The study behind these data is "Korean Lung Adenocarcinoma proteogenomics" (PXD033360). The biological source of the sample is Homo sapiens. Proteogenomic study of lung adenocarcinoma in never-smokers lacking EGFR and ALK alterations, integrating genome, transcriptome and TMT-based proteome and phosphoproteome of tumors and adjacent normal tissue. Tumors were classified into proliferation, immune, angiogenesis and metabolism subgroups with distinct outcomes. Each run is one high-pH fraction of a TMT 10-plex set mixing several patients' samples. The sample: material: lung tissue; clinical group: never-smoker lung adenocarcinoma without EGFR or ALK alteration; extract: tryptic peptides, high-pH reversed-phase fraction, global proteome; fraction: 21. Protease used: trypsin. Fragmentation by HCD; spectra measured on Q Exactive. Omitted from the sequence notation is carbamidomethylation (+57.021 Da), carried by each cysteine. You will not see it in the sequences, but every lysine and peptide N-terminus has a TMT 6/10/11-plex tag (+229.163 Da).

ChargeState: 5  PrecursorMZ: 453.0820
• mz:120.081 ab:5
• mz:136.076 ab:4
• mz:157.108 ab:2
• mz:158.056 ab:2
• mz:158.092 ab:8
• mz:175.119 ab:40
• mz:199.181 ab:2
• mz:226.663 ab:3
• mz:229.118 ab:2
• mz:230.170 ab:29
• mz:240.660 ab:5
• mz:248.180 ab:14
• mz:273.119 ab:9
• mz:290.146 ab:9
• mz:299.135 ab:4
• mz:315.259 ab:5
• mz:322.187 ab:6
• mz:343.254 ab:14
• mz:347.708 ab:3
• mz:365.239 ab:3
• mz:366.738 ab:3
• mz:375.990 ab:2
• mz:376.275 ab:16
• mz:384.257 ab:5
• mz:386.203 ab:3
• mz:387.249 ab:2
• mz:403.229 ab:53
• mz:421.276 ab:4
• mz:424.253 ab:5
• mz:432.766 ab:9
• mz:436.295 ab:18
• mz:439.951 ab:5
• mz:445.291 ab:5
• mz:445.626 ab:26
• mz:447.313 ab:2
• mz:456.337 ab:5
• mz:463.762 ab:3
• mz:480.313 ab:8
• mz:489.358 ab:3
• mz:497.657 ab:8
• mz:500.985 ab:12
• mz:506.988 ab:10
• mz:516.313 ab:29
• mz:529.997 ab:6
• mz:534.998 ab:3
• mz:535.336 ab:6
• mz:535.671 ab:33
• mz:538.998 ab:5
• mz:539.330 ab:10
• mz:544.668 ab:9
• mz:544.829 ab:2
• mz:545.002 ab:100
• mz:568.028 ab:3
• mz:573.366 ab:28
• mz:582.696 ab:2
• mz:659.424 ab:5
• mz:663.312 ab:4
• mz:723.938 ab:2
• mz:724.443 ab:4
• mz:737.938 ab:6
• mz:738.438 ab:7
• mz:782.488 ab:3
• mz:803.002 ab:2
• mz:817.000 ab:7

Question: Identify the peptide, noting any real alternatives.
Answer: IIHRDIKPSNILLDR (99%)

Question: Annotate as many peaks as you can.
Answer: 157.108 = y1-H2O, 158.092 = y1-NH3, 175.119 = y1, 229.118 = int DI, 230.170 = tag ion, 273.119 = y2-NH3, 290.146 = y2, 299.135 = int PSN, 315.259 = a1, 343.254 = b1, 366.738 = b4-NH3++, 386.203 = y3-NH3, 403.229 = y3, 424.253 = b5-NH3++, 432.766 = b5++, 445.626 = b7+++, 456.337 = b2, 506.988 = b9+++, 516.313 = y4, 545.002 = b10+++, 582.696 = b11+++, 659.424 = b7-NH3++, 817.000 = b10++

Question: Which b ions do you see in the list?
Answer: b1, b2, b5, b7, b9, b10 and b11.

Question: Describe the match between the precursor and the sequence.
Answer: The calculated m/z comes out at 453.0830, for an error of -2.2 ppm.